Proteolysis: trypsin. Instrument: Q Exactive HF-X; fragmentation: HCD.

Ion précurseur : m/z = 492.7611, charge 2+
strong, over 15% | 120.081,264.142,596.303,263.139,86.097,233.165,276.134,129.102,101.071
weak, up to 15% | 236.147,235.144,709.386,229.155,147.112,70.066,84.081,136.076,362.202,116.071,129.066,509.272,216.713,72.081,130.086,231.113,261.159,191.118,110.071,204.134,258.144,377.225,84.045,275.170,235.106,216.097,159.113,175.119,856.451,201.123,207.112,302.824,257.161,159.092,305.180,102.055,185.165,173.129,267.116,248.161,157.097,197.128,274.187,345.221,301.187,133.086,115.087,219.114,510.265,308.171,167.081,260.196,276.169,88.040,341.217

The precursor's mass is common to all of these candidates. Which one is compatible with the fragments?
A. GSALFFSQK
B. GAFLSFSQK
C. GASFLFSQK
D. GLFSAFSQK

Final answer: B, GAFLSFSQK. For the b and y ions, the match counts are 5 for A, 9 for B, 7 for C and 4 for D.

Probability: 99%
Peak annotations:
mz,ion
147.112,y1 +K
275.170,y2 +Q
362.202,y3 +S
509.272,y4 +F
596.303,y5 +S
709.386,y6 +L
856.451,y7 +F
129.066,b2 +GA
276.134,b3 +F
129.102,y1-H2O
130.086,y1-NH3
257.161,y2-H2O
258.144,y2-NH3
101.071,a2
173.129,int(LS-CO)
191.118,int(AF-CO)
201.123,int(LS)
207.112,int(SF-CO)
216.097,int(SQ)
219.114,int(AF)
233.165,int(FL-CO)
235.106,int(SF)
261.159,int(FL)
84.045,immonium Q-NH3
84.081,immonium K-NH3
86.097,immonium L/I
120.081,immonium F